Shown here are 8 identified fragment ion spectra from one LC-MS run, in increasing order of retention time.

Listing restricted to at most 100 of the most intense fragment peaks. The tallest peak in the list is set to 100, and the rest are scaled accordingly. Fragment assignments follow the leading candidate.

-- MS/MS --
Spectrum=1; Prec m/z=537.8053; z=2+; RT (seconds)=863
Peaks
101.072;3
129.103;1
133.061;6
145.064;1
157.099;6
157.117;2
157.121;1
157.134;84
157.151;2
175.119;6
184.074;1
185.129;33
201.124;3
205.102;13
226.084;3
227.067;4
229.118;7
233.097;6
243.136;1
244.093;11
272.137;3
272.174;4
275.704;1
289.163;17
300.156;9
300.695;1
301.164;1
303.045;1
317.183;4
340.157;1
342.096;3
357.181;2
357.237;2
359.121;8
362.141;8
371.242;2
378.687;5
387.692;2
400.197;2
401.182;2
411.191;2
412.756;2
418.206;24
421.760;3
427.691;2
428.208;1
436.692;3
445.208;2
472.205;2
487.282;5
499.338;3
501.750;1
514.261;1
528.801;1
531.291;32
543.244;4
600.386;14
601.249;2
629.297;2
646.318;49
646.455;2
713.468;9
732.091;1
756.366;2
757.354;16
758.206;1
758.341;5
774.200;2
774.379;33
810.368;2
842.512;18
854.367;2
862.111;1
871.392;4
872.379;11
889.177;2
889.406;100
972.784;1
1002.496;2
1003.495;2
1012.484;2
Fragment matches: [(175.119, "y1"), (272.174, "y2"), (371.242, "y3"), (499.338, "y4"), (600.386, "y5"), (300.695, "y5^2"), (713.468, "y6"), (357.237, "y6^2"), (842.512, "y7"), (421.760, "y7^2"), (487.282, "y8^2"), (233.097, "b2"), (362.141, "b3"), (412.756, "y7-H2O^2"), (205.102, "a2"), (528.801, "prec-H2O^2")]
ID: TMEITKVPR
Est. probability: 0.90
Lower-ranked matches: none
Probable second peptide in the scan: ALDQDIENR (2+, m/z 537.27): b2 185.129, y2 289.163, b3 300.156, y3 418.206, y4 531.291, b5 543.244, y5 646.318, y6 774.379, y7 889.406, y8 1002.496

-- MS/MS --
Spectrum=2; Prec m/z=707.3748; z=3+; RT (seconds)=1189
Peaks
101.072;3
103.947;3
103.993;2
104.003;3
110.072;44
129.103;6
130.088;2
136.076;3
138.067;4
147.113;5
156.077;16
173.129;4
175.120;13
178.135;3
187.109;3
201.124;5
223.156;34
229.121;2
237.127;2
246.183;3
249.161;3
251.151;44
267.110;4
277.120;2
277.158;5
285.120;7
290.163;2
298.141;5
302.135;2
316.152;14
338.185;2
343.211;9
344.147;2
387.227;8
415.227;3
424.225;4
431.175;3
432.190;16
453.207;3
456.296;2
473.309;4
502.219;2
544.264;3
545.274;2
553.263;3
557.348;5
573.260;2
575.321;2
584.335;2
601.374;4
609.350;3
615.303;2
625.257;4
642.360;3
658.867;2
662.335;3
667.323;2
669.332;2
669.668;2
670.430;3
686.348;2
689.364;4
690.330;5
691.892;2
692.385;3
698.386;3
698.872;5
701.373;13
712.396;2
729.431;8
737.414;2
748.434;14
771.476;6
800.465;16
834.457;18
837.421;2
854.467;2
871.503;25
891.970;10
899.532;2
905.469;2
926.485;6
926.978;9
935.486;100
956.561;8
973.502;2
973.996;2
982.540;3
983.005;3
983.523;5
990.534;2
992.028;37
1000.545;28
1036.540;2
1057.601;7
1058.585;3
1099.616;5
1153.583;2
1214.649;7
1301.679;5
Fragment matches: [(175.120, "y1"), (609.350, "y5"), (737.414, "y6"), (642.360, "y10^2"), (691.892, "y11^2"), (748.434, "y12^2"), (834.457, "y14^2"), (891.970, "y15^2"), (935.486, "y16^2"), (992.028, "y17^2"), (251.151, "b2"), (338.185, "b3"), (453.207, "b4"), (625.257, "b6"), (837.421, "b8"), (973.502, "b17^2"), (990.534, "y8-NH3"), (1153.583, "y9-NH3"), (926.485, "y16-H2O^2"), (926.978, "y16-NH3^2"), (983.523, "y17-NH3^2"), (223.156, "a2"), (701.373, "prec-H2O^3"), (229.121, "int. DI"), (249.161, "int. LY-CO"), (277.158, "int. LY"), (101.072, "imm Q"), (110.072, "imm H"), (136.076, "imm Y"), (973.996, "b17^2 M+1")]
ID: HLSDGDIVLYNRQPSLHR
Est. probability: 0.99
Lower-ranked matches: none
Probable second peptide in the scan: LSDVEAAQQNIVK (2+, m/z 707.89): y1 147.113, b2 201.124, y2 246.183, b3 316.152, y4 473.309, b5 544.264, y5 601.374, b6 615.303, y6 729.431, y7 800.465, y8 871.503, y9 1000.545, y10 1099.616, y11 1214.649, y12 1301.679

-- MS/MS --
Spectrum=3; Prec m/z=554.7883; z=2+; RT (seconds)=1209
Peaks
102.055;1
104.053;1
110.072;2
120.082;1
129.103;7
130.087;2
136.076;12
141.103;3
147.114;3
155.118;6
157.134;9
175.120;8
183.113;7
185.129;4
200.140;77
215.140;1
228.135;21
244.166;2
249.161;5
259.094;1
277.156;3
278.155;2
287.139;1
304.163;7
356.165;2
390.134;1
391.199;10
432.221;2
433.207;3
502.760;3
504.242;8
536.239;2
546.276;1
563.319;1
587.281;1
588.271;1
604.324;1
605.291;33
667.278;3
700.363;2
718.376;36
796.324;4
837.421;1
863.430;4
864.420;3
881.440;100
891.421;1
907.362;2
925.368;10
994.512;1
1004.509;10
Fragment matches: [(175.120, "y1"), (304.163, "y2"), (433.207, "y3"), (504.242, "y4"), (605.291, "y5"), (718.376, "y6"), (881.440, "y7"), (228.135, "b2"), (391.199, "b3"), (287.139, "y2-NH3"), (587.281, "y5-H2O"), (700.363, "y6-H2O"), (863.430, "y7-H2O"), (864.420, "y7-NH3"), (432.221, "y7-H2O^2"), (200.140, "a2"), (546.276, "prec-NH3^2"), (215.140, "int. LT"), (249.161, "int. IY-CO"), (259.094, "int. EE"), (277.156, "int. IY"), (102.055, "imm E"), (136.076, "imm Y")]
ID: NIYLTAEER
Est. probability: 0.99
Lower-ranked matches: none

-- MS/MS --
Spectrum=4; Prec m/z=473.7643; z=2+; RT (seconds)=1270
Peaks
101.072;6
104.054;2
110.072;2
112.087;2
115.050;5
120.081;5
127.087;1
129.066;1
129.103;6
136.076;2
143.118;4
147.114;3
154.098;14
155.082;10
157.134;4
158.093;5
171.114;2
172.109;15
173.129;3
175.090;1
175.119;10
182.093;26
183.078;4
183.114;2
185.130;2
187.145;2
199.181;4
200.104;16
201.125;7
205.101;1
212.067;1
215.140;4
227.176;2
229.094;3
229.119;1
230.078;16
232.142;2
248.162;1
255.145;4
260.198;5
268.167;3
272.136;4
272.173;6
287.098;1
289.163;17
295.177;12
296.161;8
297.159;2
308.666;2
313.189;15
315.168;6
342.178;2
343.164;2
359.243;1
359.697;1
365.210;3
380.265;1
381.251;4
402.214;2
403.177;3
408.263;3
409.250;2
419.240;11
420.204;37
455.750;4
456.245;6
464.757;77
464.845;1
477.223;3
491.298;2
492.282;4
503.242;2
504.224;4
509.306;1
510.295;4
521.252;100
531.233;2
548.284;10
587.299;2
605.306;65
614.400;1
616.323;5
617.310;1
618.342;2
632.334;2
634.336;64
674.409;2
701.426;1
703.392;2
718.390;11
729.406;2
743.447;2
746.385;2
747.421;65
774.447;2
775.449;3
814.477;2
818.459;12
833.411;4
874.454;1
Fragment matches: [(175.119, "y1"), (232.142, "y2"), (289.163, "y3"), (420.204, "y4"), (521.252, "y5"), (634.336, "y6"), (747.421, "y7"), (818.459, "y8"), (200.104, "b2"), (313.189, "b3"), (158.093, "y1-NH3"), (272.136, "y3-NH3"), (403.177, "y4-NH3"), (503.242, "y5-H2O"), (504.224, "y5-NH3"), (616.323, "y6-H2O"), (617.310, "y6-NH3"), (308.666, "y6-H2O^2"), (729.406, "y7-H2O"), (365.210, "y7-H2O^2"), (182.093, "b2-H2O"), (183.078, "b2-NH3"), (295.177, "b3-H2O"), (296.161, "b3-NH3"), (408.263, "b4-H2O"), (409.250, "b4-NH3"), (509.306, "b5-H2O"), (510.295, "b5-NH3"), (101.072, "a1"), (172.109, "a2"), (464.757, "prec-H2O^2"), (157.134, "int. AL-CO"), (185.130, "int. AL"), (187.145, "int. LT-CO"), (199.181, "int. LL-CO"), (215.140, "int. LT"), (227.176, "int. LL"), (104.054, "imm M"), (112.087, "imm R-NH3")]
ID: QALLTMGGR
Est. probability: 0.99
Lower-ranked matches: none
Probable second peptide in the scan: GGDLGEFPR (2+, m/z 474.23): b2 115.050, b3 230.078, y2 272.173, b4 343.164, y3 419.240, y4 548.284, y5 605.306, y6 718.390

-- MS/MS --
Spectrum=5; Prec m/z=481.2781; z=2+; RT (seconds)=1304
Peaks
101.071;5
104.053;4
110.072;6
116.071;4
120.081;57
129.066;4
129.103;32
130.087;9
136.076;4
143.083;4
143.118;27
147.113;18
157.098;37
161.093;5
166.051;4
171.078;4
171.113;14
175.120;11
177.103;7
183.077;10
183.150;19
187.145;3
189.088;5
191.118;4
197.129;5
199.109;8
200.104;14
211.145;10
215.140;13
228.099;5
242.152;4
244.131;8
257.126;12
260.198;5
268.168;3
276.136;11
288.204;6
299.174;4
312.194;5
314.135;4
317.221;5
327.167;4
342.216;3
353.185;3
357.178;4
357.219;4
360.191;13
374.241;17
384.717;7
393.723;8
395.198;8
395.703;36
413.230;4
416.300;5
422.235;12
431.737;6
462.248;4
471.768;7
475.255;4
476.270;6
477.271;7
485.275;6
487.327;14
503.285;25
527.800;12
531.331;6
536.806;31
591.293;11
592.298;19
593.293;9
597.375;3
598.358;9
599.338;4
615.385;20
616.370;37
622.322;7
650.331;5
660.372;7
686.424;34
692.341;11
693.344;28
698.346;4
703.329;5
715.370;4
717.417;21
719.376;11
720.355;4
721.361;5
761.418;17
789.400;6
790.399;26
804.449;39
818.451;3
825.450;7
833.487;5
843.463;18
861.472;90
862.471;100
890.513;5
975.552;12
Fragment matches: [(147.113, "y1"), (317.221, "y3"), (487.327, "y5"), (615.385, "y6"), (686.424, "y7"), (833.487, "y8"), (890.513, "y9"), (129.066, "b2"), (276.136, "b3"), (129.103, "y1-H2O"), (130.087, "y1-NH3"), (598.358, "y6-NH3"), (101.071, "a2"), (120.081, "imm F")]
ID: AGFAQGLAVK
Est. probability: 0.98
Lower-ranked matches: none
Probable second peptide in the scan: GLPTDVMAR (2+, m/z 480.26): b2 171.113, y1 175.120, b3 268.168, y4 476.270, y5 591.293, y6 692.341, y7 789.400

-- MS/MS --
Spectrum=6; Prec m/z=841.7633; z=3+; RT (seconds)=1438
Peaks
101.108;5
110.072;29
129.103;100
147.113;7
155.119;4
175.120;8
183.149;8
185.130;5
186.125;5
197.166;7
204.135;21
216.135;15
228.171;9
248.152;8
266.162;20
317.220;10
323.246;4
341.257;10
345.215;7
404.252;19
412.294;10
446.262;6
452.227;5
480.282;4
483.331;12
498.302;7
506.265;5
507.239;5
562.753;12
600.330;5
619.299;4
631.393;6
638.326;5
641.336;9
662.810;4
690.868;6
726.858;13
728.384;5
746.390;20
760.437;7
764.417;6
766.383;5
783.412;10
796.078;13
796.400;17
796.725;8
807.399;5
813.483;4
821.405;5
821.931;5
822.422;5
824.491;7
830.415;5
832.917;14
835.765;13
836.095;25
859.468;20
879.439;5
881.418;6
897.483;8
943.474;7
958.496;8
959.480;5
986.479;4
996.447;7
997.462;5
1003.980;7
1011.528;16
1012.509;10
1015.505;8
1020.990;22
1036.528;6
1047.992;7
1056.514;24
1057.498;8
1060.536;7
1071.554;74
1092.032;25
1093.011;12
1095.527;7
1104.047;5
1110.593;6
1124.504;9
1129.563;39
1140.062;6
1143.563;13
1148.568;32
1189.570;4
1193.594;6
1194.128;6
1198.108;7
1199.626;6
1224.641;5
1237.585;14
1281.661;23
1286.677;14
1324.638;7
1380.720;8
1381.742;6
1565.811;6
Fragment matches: [(175.120, "y1"), (746.390, "y6"), (859.468, "y7"), (1071.554, "y9"), (600.330, "y10^2"), (1286.677, "y11"), (764.417, "y13^2"), (821.931, "y14^2"), (879.439, "y15^2"), (943.474, "y17^2"), (1036.528, "y19^2"), (1129.563, "y21^2"), (1193.594, "y22^2"), (796.078, "y22^3"), (266.162, "b2"), (452.227, "b4"), (638.326, "b6"), (766.383, "b8"), (881.418, "b9"), (996.447, "b10"), (1124.504, "b11"), (562.753, "b11^2"), (1237.585, "b12"), (619.299, "b12^2"), (1324.638, "b13"), (662.810, "b13^2"), (726.858, "b14^2"), (728.384, "y6-H2O"), (1381.742, "y12-H2O"), (1092.032, "y20-H2O^2"), (248.152, "b2-H2O"), (835.765, "prec-H2O^3"), (836.095, "prec-NH3^3"), (101.108, "imm K"), (110.072, "imm H")]
ID: HKGESVGADDQISKPDLPMLTER
Est. probability: 0.99
Lower-ranked matches: none

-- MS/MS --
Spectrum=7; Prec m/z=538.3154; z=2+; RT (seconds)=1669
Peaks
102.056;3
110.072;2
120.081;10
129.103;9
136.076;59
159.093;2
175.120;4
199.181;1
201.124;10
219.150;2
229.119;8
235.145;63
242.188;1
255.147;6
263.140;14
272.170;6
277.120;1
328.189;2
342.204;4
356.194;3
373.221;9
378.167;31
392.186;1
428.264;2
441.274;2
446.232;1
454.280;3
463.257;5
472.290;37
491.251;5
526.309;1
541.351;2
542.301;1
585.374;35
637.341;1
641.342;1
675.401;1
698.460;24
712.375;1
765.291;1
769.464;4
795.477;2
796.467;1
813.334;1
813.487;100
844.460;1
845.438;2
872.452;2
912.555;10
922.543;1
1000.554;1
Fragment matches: [(175.120, "y1"), (272.170, "y2"), (373.221, "y3"), (472.290, "y4"), (585.374, "y5"), (698.460, "y6"), (813.487, "y7"), (912.555, "y8"), (263.140, "b2"), (378.167, "b3"), (491.251, "b4"), (255.147, "y2-NH3"), (356.194, "y3-NH3"), (454.280, "y4-H2O"), (795.477, "y7-H2O"), (796.467, "y7-NH3"), (235.145, "a2"), (463.257, "a4"), (201.124, "int. VT"), (229.119, "int. DL"), (328.189, "int. VDL"), (342.204, "int. DLI"), (441.274, "int. VDLI"), (136.076, "imm Y")]
ID: YVDLIVTPR
Est. probability: 0.99
Lower-ranked matches: none

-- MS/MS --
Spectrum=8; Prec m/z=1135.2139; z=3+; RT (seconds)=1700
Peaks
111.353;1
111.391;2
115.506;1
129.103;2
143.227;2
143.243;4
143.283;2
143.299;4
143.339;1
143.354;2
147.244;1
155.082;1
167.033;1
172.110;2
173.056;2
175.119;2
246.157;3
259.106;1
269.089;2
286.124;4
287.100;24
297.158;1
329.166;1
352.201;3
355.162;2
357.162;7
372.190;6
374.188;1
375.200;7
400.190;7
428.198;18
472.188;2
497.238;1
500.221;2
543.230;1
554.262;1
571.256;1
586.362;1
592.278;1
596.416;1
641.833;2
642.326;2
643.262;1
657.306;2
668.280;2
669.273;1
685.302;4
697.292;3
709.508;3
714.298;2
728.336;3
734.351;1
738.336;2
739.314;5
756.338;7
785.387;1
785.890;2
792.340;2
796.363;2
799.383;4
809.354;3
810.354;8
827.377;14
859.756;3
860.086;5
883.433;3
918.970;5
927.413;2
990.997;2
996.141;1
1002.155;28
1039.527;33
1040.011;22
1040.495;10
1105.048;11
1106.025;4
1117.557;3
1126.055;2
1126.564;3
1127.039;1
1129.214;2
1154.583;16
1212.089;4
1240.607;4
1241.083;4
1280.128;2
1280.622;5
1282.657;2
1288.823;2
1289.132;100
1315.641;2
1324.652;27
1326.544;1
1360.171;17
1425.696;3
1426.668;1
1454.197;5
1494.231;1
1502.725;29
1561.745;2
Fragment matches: [(175.119, "y1"), (246.157, "y2"), (375.200, "y3"), (1282.657, "y13"), (641.833, "y13^2"), (785.387, "y16^2"), (918.970, "y19^2"), (990.997, "y21^2"), (1039.527, "y22^2"), (1105.048, "y23^2"), (1154.583, "y24^2"), (1212.089, "y25^2"), (1240.607, "y26^2"), (1289.132, "y27^2"), (1324.652, "y28^2"), (1360.171, "y29^2"), (1425.696, "y30^2"), (1454.197, "y31^2"), (1502.725, "y32^2"), (173.056, "b2"), (287.100, "b3"), (400.190, "b4"), (497.238, "b5"), (554.262, "b6"), (685.302, "b7"), (756.338, "b8"), (827.377, "b9"), (1280.128, "y27-H2O^2"), (1280.622, "y27-NH3^2"), (1315.641, "y28-H2O^2"), (1494.231, "y32-NH3^2"), (269.089, "b3-H2O"), (668.280, "b7-NH3"), (738.336, "b8-H2O"), (739.314, "b8-NH3"), (809.354, "b9-H2O"), (810.354, "b9-NH3"), (259.106, "a3"), (372.190, "a4"), (657.306, "a7"), (799.383, "a9"), (1129.214, "prec-H2O^3"), (155.082, "int. PG"), (286.124, "int. PGM"), (297.158, "int. AAPG"), (357.162, "int. PGMA"), (428.198, "int. PGMAA"), (500.221, "int. PGDVM"), (785.890, "y16^2 M+1")]
ID: DGNLPGMAAPGDVMPGSPVAGTEAPARAPSAADEAR
Est. probability: 0.99
Lower-ranked matches: none

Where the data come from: Species listed for the study: Nitratidesulfovibrio vulgaris str. Hildenborough and Methanococcus maripaludis S2. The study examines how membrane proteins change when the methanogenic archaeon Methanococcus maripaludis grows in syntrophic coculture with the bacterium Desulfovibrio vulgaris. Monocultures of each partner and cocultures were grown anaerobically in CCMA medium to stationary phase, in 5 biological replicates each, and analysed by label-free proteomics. Conditions of this sample: material: whole cells; medium: CCMA medium, anaerobic, 37 °C; time: stationary phase. Protein cleavage by trypsin. Spectra from Orbitrap Exploris 480, fragmentation method HCD.